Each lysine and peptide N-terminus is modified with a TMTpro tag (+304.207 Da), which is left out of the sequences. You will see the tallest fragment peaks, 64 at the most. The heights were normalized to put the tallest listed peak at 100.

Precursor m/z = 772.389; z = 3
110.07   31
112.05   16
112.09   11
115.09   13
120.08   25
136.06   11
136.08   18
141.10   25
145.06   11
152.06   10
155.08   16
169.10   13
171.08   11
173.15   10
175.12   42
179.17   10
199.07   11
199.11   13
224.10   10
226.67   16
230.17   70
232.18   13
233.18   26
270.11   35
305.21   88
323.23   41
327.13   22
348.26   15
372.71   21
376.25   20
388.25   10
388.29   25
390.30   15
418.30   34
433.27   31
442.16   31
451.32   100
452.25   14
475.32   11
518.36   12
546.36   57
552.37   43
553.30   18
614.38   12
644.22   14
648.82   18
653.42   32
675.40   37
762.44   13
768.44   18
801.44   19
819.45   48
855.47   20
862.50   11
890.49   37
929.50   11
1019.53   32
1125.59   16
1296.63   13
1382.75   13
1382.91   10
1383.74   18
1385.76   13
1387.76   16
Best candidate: AGLESGAEPGDGDSDTTK [almost certain, 99%]
Formula: C83[13C]14H157N21[15N]4O39
Theoretical neutral mass: 2314.1422 Da
Cleavages seen: 13 of 17
Source protein: H/ACA ribonucleoprotein complex subunit DKC1 (DKC1, O60832)
Species: Homo sapiens
Neutral mass: 2314.145 Da
Ion assignments: 270.11 int. PGD, 305.21 whole tag, 327.13 int. PGDG, 348.26 a1+, 376.25 b1+, 433.27 b2+, 442.16 int. PGDGD, 451.32 y1+, 518.36 a3+, 546.36 b3+, 552.37 y2+, 648.82 y10++, 653.42 y3+, 675.40 b4+, 762.44 b5+, 768.44 y4+, 801.44 b6-H2O+, 819.45 b6+, 855.47 y5+, 862.50 a7+, 890.49 b7+, 1019.53 b8+, 1296.63 y10+

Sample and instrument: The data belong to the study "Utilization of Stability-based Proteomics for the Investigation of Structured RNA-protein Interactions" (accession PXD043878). The sample under study is from Homo sapiens. The sample: strain: LNCaP; material: nuclear lysate. The peptides result from digestion with trypsin. For these measurements the instrument was Orbitrap Exploris 480 and fragmentation was done by HCD.